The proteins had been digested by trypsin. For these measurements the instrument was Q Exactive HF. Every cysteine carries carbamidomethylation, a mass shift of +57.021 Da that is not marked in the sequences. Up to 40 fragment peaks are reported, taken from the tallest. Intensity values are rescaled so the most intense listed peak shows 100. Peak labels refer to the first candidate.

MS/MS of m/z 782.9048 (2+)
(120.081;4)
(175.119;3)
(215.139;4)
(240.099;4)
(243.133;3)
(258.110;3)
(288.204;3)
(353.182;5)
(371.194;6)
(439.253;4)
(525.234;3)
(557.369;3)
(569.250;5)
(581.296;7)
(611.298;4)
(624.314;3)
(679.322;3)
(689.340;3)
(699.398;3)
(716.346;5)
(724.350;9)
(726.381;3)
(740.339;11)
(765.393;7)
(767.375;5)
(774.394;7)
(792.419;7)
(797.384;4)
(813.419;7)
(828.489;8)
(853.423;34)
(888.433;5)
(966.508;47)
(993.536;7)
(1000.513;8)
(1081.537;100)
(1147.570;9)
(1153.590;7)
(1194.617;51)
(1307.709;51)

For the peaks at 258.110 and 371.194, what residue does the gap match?
Measured gap 113.084 versus residue mass 113.084: a match to leucine or isoleucine (L/I).

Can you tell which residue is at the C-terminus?
R, that is, arginine.

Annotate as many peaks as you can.
175.12 = y1, 215.14 = int EL-CO, 240.10 = b2-H2O, 243.13 = int EL, 258.11 = b2, 353.18 = b3-H2O, 371.19 = b3, 581.30 = b5-H2O, 611.30 = y4, 740.34 = y5, 774.39 = precursor-NH3++, 853.42 = y6, 966.51 = y7, 1081.54 = y8, 1194.62 = y9, 1307.71 = y10

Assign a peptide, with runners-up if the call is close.
QELIDIIECIYR (confidence 99%)

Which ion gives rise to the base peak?
The peak at m/z 1081.537 comes from y8, that is, the last 8 residues (DIIECIYR), charge 1+.

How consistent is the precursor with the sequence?
m/z calculated: 782.9056. Resulting error: -1.0 ppm.

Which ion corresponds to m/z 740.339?
That's y5 at m/z 740.339, in other words the last 5 residues (ECIYR), charge 1+.

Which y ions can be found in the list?
y1, y4, y5, y6, y7, y8, y9 and y10.